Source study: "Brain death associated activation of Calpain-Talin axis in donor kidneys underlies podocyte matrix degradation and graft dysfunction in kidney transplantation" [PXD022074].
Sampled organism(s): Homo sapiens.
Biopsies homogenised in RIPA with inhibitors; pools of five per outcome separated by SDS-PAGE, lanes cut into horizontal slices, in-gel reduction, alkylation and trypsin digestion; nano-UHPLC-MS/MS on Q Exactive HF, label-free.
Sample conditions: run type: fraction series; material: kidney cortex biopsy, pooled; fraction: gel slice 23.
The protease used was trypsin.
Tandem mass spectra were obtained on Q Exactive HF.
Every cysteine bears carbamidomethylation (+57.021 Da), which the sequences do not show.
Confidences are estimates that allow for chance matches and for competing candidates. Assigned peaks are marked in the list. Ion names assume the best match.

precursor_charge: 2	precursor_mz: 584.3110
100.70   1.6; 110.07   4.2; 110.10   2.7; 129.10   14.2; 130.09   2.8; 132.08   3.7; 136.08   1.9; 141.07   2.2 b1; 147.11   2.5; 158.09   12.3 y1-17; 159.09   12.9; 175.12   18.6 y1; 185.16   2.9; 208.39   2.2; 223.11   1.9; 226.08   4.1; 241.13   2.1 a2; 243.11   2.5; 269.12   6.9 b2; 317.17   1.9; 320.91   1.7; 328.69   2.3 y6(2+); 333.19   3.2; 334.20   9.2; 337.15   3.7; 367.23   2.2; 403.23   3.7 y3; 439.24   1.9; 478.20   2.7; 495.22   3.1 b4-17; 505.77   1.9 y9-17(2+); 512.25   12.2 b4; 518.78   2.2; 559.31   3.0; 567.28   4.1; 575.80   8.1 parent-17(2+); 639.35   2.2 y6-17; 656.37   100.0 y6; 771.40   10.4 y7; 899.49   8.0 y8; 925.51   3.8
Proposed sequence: [Delta:H(2)C(2)]-NQKDPGVLDR
Reliability: good
Other possibilities: none
Modifications: an acetaldehyde adduct on the N-terminus
Calculated monoisotopic mass: 1166.6044 Da
Precursor error: +2.6 ppm
Explained intensity: 66%
Backbone bonds with an ion: 6 of 9
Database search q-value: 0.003
Protein: Protein S100-A11 (S100A11, P31949)
Taxon: Homo sapiens
Measured neutral mass: 1166.607 Da
Residues whose order the peaks leave open: P5-V7, L8-D9